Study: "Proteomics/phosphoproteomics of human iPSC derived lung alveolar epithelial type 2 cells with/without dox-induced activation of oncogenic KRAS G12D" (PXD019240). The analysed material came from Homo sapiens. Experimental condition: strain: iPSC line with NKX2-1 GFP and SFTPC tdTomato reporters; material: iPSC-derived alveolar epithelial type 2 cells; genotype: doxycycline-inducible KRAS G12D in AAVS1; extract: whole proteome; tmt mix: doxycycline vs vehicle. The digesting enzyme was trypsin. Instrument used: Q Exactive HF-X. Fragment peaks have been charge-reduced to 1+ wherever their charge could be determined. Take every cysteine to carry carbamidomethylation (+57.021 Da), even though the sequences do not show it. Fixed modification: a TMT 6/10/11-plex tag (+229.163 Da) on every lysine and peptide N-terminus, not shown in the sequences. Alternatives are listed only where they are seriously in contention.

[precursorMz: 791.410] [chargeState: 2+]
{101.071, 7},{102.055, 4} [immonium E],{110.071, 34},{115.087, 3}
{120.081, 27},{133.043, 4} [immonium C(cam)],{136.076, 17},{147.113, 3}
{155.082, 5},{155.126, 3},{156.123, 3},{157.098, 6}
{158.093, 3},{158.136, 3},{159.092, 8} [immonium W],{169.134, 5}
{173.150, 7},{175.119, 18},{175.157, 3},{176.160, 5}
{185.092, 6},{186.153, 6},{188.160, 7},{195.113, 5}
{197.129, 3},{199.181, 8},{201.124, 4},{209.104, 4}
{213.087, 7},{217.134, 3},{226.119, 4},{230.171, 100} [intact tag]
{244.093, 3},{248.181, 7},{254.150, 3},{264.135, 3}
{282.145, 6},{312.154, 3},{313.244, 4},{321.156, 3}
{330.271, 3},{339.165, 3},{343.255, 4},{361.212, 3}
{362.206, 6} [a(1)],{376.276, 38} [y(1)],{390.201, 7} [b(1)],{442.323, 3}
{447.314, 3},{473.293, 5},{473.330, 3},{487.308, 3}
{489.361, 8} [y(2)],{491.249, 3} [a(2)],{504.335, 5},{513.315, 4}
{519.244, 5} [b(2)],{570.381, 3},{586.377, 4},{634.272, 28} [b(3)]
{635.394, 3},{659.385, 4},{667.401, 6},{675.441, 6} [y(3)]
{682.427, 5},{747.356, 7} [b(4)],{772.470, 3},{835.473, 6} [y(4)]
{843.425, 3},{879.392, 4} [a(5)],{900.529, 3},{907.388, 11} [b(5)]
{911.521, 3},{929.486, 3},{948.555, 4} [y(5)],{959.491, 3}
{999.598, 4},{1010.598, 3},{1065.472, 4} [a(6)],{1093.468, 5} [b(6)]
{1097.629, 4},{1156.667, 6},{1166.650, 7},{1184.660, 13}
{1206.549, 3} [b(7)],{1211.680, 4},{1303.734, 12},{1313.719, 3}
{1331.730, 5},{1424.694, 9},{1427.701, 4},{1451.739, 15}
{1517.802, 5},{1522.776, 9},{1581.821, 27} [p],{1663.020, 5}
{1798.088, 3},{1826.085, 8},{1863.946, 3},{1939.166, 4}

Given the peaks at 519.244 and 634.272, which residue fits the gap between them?
A gap of 115.028 fits aspartate (D), residue mass 115.027.

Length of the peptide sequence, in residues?
Length: 8 residues.

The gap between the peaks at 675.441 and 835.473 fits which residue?
Difference 160.032, in line with cysteine (C) with carbamidomethylation (residue mass 160.031).

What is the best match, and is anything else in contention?
#1 CEDICWIK (prob. 99%)

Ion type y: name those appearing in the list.
y1, y2, y3, y4 and y5.

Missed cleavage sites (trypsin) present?
No missed cleavages.

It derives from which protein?
N(6)-adenosine-methyltransferase non-catalytic subunit METTL14 (METTL14, Q9HCE5), residues 256 to 263.

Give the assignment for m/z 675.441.
For m/z 675.441, the assignment is y(3): the last 3 residues (WIK), charge 1+.